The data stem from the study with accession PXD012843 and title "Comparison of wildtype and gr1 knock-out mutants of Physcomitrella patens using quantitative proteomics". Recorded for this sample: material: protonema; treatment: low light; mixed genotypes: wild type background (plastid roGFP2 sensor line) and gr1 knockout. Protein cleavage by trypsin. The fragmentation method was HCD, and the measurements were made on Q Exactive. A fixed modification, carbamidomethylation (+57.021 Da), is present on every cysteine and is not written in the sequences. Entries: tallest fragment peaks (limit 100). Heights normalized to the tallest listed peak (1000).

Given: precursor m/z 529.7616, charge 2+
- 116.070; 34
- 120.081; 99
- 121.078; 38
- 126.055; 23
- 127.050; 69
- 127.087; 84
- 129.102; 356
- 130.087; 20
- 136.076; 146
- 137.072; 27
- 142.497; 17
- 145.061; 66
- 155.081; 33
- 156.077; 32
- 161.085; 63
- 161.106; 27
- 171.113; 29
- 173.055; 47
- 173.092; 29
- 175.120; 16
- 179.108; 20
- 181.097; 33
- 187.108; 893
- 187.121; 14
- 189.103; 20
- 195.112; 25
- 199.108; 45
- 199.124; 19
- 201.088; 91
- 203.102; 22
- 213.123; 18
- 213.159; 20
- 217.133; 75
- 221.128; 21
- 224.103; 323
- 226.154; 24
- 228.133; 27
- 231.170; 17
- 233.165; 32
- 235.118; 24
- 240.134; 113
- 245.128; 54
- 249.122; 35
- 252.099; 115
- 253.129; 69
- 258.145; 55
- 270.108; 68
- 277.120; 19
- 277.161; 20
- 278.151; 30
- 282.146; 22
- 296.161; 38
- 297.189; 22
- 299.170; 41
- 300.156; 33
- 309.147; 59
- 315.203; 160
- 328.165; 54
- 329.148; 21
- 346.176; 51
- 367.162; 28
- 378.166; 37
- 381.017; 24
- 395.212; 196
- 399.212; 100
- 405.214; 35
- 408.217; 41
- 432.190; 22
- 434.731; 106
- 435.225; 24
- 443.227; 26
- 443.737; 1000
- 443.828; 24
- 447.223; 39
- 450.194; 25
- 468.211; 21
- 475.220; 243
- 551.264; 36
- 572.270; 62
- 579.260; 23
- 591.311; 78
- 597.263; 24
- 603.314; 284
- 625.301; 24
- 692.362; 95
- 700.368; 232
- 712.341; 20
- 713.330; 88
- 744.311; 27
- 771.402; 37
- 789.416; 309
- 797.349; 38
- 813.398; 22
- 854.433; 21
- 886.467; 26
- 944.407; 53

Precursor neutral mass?
1057.509 Da, found by subtracting 1.00728 from the m/z and multiplying the difference by 2.

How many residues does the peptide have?
It contains 10 residues.

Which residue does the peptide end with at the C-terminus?
Alanine (A).

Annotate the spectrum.
187.108: y2 +PA, 315.203: y3 +K, 591.311: y5 +FE, 296.161: y5++, 692.362: y6 +T, 789.416: y7 +P, 395.212: y7++, 886.467: y8 +P, 443.737: y8++, 173.055: b2 +DG, 270.108: b3 +P, 367.162: b4 +P, 468.211: b5 +T, 744.311: b7 +FE, 771.402: y7-H2O, 434.731: y8-H2O++, 435.225: y8-NH3++, 252.099: b3-H2O, 450.194: b5-H2O, 597.263: b6-H2O, 145.061: a2, 127.087: int GP-CO, 155.081: int GP, 171.113: int PT-CO, 181.097: int PT-H2O, 195.112: int PP, 199.108: int PT, 221.128: int TF-CO, 226.154: int KP, 240.134: int EK-H2O, 249.122: int TF, 258.145: int EK, 277.120: int FE, 328.165: int PTF-H2O, 346.176: int PTF, 378.166: int TFE, 405.214: int FEK, 443.227: int PPTF, 475.220: int PTFE, 572.270: int PPTFE, 603.314: int PTFEK, 700.368: int PPTFEK, 120.081: immonium F

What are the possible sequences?
DGPPTFEKPA, probability 99%